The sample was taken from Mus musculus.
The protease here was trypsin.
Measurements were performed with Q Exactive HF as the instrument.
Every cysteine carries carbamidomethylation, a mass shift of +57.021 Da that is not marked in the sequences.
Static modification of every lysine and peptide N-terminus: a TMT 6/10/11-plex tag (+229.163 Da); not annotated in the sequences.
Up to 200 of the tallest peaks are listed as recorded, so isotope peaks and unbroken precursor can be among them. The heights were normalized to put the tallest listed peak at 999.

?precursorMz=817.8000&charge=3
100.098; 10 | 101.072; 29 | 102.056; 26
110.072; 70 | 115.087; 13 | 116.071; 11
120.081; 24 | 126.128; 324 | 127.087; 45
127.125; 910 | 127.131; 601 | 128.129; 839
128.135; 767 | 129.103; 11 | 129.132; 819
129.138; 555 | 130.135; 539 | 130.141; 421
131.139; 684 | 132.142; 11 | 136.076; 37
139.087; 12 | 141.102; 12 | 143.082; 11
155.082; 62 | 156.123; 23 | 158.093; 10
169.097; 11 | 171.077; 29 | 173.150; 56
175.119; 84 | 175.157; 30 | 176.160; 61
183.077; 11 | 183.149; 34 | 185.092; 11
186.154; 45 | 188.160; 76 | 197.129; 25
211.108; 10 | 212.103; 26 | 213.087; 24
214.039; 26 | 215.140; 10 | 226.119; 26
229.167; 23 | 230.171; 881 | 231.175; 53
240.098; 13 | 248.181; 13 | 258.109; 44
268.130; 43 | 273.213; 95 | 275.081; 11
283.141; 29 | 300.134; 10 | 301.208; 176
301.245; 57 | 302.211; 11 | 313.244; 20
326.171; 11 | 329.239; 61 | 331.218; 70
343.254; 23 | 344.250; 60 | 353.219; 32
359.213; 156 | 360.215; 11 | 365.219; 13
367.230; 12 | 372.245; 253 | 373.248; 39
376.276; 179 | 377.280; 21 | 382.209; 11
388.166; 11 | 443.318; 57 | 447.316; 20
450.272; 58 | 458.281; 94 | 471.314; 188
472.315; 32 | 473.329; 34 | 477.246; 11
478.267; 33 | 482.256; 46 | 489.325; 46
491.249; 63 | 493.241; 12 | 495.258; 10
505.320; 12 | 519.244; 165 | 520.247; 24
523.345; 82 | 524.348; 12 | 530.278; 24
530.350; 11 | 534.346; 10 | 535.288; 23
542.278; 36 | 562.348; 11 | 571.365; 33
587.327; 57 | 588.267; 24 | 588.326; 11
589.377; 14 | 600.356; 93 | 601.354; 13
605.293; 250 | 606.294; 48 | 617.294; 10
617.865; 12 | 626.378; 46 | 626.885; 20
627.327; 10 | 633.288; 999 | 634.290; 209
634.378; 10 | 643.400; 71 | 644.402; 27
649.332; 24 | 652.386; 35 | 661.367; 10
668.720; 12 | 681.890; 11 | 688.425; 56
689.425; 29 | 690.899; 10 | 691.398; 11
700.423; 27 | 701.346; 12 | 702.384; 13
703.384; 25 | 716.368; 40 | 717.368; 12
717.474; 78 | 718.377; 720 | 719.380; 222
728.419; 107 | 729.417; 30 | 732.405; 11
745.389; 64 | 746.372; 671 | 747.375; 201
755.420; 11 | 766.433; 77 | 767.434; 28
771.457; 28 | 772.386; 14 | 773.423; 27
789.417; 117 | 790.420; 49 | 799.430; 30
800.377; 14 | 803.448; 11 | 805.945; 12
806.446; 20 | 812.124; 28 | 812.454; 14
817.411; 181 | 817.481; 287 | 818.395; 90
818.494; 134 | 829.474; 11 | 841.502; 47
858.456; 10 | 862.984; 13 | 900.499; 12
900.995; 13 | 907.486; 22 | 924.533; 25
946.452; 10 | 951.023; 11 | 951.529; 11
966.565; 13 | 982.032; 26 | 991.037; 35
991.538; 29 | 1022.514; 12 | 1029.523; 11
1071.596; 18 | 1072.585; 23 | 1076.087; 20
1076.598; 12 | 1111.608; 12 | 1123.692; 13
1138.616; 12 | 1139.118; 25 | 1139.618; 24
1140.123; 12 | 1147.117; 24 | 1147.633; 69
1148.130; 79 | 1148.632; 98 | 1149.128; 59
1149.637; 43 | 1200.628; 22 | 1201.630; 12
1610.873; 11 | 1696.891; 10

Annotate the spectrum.
101.07 -> imm. Q, 102.06 -> imm. E, 120.08 -> imm. F, 126.13 -> reporter ion, 127.13 -> reporter ion, 127.13 -> reporter ion, 128.13 -> reporter ion, 128.14 -> reporter ion, 129.13 -> reporter ion, 129.14 -> reporter ion, 130.14 -> reporter ion, 130.14 -> reporter ion, 131.14 -> reporter ion, 132.14 -> reporter ion M+1, 230.17 -> cleaved tag, 231.18 -> cleaved tag M+1, 273.21 -> a1, 301.21 -> b1, 302.21 -> b1 M+1, 344.25 -> a2, 372.25 -> b2, 373.25 -> b2 M+1, 376.28 -> y1, 377.28 -> y1 M+1, 443.32 -> a3, 471.31 -> b3, 472.32 -> b3 M+1, 523.35 -> y2, 524.35 -> y2 M+1, 562.35 -> y5^2, 600.36 -> b4, 601.35 -> internal KNE, 617.87 -> y6-NH3^2, 626.38 -> y6^2, 626.89 -> y6^2 M+1, 634.38 -> y3-H2O, 652.39 -> y3, 681.89 -> y7-H2O^2, 690.90 -> y7^2, 691.40 -> y7^2 M+1, 700.42 -> a5, 728.42 -> b5, 729.42 -> b5 M+1, 755.42 -> y8^2, 766.43 -> y4, 767.43 -> y4 M+1, 805.95 -> y9^2, 806.45 -> y9^2 M+1, 812.12 -> precursor-NH3^3, 812.45 -> precursor-NH3^3 M+1, 841.50 -> b6, 900.50 -> b12^2, 901.00 -> b12^2 M+1, 924.53 -> b7-H2O, 982.03 -> y12-H2O^2, 991.04 -> y12^2, 991.54 -> y12^2 M+1, 1071.60 -> b8, 1076.09 -> y14^2, 1076.60 -> y14^2 M+1, 1123.69 -> y5, 1200.63 -> b9, 1201.63 -> b9 M+1, 1610.87 -> y9

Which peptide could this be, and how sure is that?
AAVEQLTEEQKNEFK
Posterior probability: 99%